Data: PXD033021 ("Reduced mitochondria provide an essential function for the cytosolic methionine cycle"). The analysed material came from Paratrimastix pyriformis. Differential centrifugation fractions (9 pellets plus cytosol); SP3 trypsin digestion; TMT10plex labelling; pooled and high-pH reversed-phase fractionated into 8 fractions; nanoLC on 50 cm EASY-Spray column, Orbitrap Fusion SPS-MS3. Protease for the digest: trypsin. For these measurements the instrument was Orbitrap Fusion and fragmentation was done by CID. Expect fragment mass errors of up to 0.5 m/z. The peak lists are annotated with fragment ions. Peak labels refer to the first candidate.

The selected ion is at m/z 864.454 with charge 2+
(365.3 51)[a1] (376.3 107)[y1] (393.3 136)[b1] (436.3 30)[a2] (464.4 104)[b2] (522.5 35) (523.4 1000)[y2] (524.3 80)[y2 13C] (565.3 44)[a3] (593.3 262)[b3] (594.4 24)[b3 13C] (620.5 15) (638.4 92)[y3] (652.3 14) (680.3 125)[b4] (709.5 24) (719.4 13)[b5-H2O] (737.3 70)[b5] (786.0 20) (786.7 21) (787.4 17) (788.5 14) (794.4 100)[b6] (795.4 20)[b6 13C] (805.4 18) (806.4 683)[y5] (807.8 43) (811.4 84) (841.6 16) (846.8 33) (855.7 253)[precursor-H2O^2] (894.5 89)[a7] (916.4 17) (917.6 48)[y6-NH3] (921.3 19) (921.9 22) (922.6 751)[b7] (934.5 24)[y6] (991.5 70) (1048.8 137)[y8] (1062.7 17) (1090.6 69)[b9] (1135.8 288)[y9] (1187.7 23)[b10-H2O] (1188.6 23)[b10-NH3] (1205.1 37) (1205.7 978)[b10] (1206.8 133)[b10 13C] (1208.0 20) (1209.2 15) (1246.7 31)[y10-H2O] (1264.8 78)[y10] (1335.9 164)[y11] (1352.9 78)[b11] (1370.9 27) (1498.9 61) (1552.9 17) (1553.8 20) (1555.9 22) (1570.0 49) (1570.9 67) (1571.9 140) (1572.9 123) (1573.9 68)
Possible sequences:
1. [+229.1629]-YAESGGQPADFK[+229.1629] [0.99]
Bonds covered: 10 of 11
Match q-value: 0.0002
Taxon: Paratrimastix pyriformis
Measured neutral mass: 1726.893 Da